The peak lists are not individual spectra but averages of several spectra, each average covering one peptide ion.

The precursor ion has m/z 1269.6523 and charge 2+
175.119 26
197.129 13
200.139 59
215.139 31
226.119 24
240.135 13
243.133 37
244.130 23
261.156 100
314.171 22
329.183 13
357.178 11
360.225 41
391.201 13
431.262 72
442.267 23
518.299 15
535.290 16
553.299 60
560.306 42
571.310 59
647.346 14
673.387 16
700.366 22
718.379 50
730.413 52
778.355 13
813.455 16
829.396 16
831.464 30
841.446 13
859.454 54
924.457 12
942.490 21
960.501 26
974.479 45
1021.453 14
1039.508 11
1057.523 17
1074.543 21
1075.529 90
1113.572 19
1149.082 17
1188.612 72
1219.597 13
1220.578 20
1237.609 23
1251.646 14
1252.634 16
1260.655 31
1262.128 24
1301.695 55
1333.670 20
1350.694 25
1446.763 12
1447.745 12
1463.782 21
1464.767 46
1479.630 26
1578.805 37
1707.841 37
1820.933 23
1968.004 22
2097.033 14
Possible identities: {"ELAKEFLENYLLTDEGLEAVNK": 0.99}
Modifications: none
Chemical formula: C114H180N26O39
Share of listed intensity explained: 85%
Cleavages seen: 19 of 21
Protein's organism: Escherichia coli
Order not shown by the fragments: E1-L2, N21-K22
What each peak is:
y2: 261.156
y3: 360.225
y4: 431.262
y5: 560.306
y6: 673.387
y7: 730.413
y8: 859.454
y9: 974.479
y10: 1075.529
y11: 1188.612
y12: 1301.695
y13: 1464.767
y14: 1578.805
y15: 1707.841
y16: 1820.933
y17: 1968.004
y18: 2097.033
b2: 243.133
b3: 314.171
b4: 442.267
b5: 571.310
b6: 718.379
b7: 831.464
b8: 960.501
b9: 1074.543
b10: 1237.609
b11: 1350.694
b12: 1463.782
y2-NH3: 244.130
y8-H2O: 841.446
y13-NH3: 1447.745
b5-H2O: 553.299
b6-H2O: 700.366
b7-H2O: 813.455
b8-H2O: 942.490
b9-NH3: 1057.523
b10-H2O: 1219.597
b10-NH3: 1220.578
b11-NH3: 1333.670
b12-NH3: 1446.763
b16-H2O(2+): 924.457
a2: 215.139
parent-H2O(2+): 1260.655
internal AK: 200.139
internal AKE: 329.183
internal LEN: 357.178
internal NYL: 391.201
internal KEFL: 518.299

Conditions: Origin (species): Escherichia coli. Fragmentation type: HCD.